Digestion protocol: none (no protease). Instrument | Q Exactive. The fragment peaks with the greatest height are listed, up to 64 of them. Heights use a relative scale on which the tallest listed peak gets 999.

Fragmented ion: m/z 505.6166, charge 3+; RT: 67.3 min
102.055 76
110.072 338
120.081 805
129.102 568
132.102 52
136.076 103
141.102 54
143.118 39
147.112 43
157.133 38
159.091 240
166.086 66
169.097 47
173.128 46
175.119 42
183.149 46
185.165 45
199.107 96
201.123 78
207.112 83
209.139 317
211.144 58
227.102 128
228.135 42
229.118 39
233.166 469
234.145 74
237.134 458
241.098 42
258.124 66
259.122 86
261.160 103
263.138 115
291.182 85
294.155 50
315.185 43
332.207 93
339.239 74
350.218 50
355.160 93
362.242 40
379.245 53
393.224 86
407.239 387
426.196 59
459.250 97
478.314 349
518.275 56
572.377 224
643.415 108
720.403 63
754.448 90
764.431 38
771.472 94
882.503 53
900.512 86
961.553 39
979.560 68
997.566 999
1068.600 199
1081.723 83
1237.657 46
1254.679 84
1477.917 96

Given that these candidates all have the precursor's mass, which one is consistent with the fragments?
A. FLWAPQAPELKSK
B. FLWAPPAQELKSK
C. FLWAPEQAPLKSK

FLWAPEQAPLKSK, choice C.

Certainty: confident, 99%
Ions assigned: 147.11 -> y1 | 234.15 -> y2 | 362.24 -> y3 | 572.38 -> y5 | 643.42 -> y6 | 771.47 -> y7 | 900.51 -> y8 | 997.57 -> y9 | 1068.60 -> y10 | 1254.68 -> y11 | 261.16 -> b2 | 518.28 -> b4 | 129.10 -> y1-H2O | 754.45 -> y7-NH3 | 882.50 -> y8-H2O | 979.56 -> y9-H2O | 1237.66 -> y11-NH3 | 233.17 -> a2 | 141.10 -> internal AP-CO | 169.10 -> internal AP | 183.15 -> internal PL-CO | 199.11 -> internal PE-CO | 211.14 -> internal PL | 227.10 -> internal PE | 258.12 -> internal WA | 339.24 -> internal PLK | 355.16 -> internal PEQ | 426.20 -> internal APEQ | 102.06 -> imm E | 120.08 -> imm F | 159.09 -> imm W